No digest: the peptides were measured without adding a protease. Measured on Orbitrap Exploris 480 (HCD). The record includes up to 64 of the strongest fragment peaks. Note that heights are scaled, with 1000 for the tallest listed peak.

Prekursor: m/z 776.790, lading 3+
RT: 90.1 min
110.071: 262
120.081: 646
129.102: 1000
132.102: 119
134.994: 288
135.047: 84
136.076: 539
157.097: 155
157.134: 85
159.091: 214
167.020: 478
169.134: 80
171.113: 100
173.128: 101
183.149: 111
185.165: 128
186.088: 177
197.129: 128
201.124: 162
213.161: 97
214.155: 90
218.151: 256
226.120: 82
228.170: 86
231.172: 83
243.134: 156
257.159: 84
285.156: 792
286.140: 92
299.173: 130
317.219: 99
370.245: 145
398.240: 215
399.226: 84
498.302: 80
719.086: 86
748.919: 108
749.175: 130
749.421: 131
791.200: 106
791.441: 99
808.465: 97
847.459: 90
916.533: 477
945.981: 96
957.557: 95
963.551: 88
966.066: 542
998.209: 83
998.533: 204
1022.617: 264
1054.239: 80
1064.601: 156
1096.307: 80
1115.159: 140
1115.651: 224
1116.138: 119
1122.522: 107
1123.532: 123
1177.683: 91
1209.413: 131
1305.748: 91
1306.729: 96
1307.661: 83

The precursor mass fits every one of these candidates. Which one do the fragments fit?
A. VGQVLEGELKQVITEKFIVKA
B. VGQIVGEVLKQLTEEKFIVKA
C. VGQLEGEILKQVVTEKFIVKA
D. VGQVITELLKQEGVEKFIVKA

B. How many b and y ions match? 7 for A, 13 for B, 8 for C and 7 for D.

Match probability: 99%
Ion assignments: 120.081 (Imm-F); 129.102 (a2); 157.097 (b2); 185.165 (internal IV-CO); 186.088 (internal GQ); 201.124 (y2-NH3); 213.161 (internal IV); 218.151 (y2); 228.170 (internal VK); 257.159 (a3); 285.156 (b3); 286.140 (internal VGE); 299.173 (internal GQI); 317.219 (y3); 370.245 (a4); 398.240 (b4); 399.226 (internal IVGE); 916.533 (y16²⁺); 957.557 (y17-NH3²⁺); 963.551 (y8); 966.066 (y17²⁺); 1022.617 (y18²⁺); 1064.601 (y9); 1115.159 (y20²⁺); 1115.651 (y20²⁺+i); 1177.683 (y10); 1305.748 (y11)